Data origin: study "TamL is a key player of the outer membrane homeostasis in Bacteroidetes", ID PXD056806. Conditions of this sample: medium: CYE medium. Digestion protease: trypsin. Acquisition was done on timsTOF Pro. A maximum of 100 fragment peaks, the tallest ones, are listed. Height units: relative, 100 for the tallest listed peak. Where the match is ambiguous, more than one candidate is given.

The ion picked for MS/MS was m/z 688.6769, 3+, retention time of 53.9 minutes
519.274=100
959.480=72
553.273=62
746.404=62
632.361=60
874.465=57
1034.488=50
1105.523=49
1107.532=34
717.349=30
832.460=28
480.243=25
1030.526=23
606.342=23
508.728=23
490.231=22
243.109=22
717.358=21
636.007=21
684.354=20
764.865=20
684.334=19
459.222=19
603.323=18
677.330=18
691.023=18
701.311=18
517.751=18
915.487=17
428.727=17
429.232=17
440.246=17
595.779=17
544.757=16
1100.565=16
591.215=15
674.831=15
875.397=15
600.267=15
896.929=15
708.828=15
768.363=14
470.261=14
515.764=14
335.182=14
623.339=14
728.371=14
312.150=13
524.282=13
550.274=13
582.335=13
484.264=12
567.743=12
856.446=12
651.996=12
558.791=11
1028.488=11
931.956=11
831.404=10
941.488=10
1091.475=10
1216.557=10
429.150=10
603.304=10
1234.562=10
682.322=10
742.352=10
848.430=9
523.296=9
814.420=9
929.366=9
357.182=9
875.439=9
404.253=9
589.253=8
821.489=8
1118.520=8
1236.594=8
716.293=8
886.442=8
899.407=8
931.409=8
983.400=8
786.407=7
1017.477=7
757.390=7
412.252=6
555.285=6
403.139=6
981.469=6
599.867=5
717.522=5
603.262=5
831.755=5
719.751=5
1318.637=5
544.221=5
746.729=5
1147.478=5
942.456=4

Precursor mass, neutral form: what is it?
It is 2063.009 Da, since (m/z − 1.00728) × 3 gives that value.

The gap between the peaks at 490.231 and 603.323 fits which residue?
The difference is 113.092, which corresponds to leucine or isoleucine (L/I), residue mass 113.084.

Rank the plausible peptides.
KMTEINLEAC(+57.02)QNIDSAVK
Confidence: 99%
Alternatives: -

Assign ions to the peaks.
404.25: y4
519.27: y5 +D
632.36: y6 +I
746.40: y7 +N
874.47: y8 +Q
1034.49: y9 +C(+57.02)
517.75: y9 2+
1105.52: y10 +A
553.27: y10 2+
1234.56: y11 +E
490.23: b4
603.32: b5 +I
717.36: b6 +N
959.48: b8 +LE
480.24: b8 2+
1030.53: b9 +A
515.76: b9 2+
595.78: b10 2+ +C(+57.02)
1318.64: b11 +Q
856.45: y8-H2O
428.73: y8-H2O 2+
1017.48: y9-NH3
544.76: y10-NH3 2+
1216.56: y11-H2O
941.49: b8-H2O
942.46: b8-NH3
764.87: b13-NH3 2+
243.11: internal QN
403.14: internal C(+57.02)QN
470.26: internal EINL
429.23: y8-H2O 2+ 13C